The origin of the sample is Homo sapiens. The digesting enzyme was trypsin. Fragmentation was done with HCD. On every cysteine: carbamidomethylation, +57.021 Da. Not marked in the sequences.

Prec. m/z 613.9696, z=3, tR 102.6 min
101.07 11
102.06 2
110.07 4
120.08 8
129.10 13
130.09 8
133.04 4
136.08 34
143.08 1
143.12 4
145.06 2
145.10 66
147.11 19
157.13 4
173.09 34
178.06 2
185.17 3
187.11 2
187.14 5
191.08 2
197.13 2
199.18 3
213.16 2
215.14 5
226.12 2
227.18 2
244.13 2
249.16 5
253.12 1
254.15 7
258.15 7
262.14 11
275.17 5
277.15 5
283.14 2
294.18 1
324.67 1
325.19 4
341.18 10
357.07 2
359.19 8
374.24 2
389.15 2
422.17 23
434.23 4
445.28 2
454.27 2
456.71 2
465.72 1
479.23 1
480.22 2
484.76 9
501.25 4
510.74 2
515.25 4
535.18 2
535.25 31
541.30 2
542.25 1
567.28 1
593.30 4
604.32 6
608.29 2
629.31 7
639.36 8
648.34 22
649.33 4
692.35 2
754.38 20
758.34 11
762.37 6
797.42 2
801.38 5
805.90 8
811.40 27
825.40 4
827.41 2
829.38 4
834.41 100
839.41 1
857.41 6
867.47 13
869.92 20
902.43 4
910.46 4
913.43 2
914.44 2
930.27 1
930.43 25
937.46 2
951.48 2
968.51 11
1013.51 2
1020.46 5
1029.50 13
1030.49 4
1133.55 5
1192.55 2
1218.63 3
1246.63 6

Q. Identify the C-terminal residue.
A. That is lysine (K).

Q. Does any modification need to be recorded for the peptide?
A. No modification to report.

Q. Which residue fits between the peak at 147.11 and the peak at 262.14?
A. A gap of 115.03 fits aspartate (D), residue mass 115.03.

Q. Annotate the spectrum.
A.
147.11: y1
262.14: y2
422.17: y3
535.25: y4
648.34: y5
324.67: y5++
811.40: y6
910.46: y7
762.37: y13++
805.90: y14++
834.41: y15++
869.92: y16++
173.09: b2
801.38: b9
930.43: b10
465.72: b10++
1029.50: b11
515.25: b11++
1192.55: b12
129.10: y1-H2O
130.09: y1-NH3
244.13: y2-H2O
825.40: y15-H2O++
456.71: b10-H2O++
145.10: a2
902.43: a10
608.29: p-NH3+++
145.06: GS internal
187.11: SV internal
199.18: LL-CO internal
227.18: LL internal
249.16: YL-CO internal
277.15: YL internal
389.15: LCD internal
102.06: Imm-E
133.04: Imm-C(cam)
136.08: Imm-Y

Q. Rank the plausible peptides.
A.
  TAGSVRGGDEVYLLCDK (confidence 0.99)

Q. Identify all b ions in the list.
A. b2, b9, b10, b11 and b12.

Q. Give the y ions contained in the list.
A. y1, y2, y3, y4, y5, y6, y7, y13, y14, y15 and y16.

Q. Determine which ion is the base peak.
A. Ion y15++ is the peak at m/z 834.41: the last 15 residues (GSVRGGDEVYLLCDK), charge 2+.